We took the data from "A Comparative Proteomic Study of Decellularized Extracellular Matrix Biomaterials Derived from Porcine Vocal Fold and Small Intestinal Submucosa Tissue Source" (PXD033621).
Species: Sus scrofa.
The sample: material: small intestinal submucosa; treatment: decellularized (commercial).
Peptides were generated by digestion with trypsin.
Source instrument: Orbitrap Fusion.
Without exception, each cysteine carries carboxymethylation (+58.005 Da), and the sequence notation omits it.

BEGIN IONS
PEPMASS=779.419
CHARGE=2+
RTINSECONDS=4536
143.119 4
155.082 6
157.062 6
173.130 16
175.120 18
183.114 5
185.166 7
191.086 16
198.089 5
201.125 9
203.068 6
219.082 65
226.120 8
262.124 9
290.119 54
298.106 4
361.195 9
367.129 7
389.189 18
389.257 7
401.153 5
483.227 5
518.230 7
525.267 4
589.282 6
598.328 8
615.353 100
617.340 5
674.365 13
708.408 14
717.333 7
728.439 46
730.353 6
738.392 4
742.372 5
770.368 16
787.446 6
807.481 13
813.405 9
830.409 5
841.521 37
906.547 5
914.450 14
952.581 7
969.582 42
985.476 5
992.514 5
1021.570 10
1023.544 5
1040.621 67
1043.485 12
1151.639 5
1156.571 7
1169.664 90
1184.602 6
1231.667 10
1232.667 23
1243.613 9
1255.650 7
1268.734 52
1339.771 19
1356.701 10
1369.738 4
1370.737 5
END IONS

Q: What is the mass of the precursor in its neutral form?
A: Applying (m/z − 1.00728) × 2 yields 1556.823 Da.

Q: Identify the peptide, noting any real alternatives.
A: M(+15.99)AAVEAQLLPETLR
Chance of being right: 99%

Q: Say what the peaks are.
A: 175.120 = y1 +R; 389.257 = y3 +TL; 615.353 = y5 +PE; 728.439 = y6 +L; 841.521 = y7 +L; 969.582 = y8 +Q; 1040.621 = y9 +A; 1169.664 = y10 +E; 1268.734 = y11 +V; 1339.771 = y12 +A; 219.082 = b2 +M(+15.99)A; 290.119 = b3 +A; 389.189 = b4 +V; 518.230 = b5 +E; 717.333 = b7 +AQ; 830.409 = b8 +L; 598.328 = y5-NH3; 155.082 = b2-CH4SO; 226.120 = b3-CH4SO; 191.086 = a2; 262.124 = a3; 361.195 = a4

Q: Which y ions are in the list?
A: y1, y3, y5, y6, y7, y8, y9, y10, y11 and y12.

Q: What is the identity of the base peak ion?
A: That peak, m/z 615.353, is y5: the last 5 residues (PETLR), charge 1+.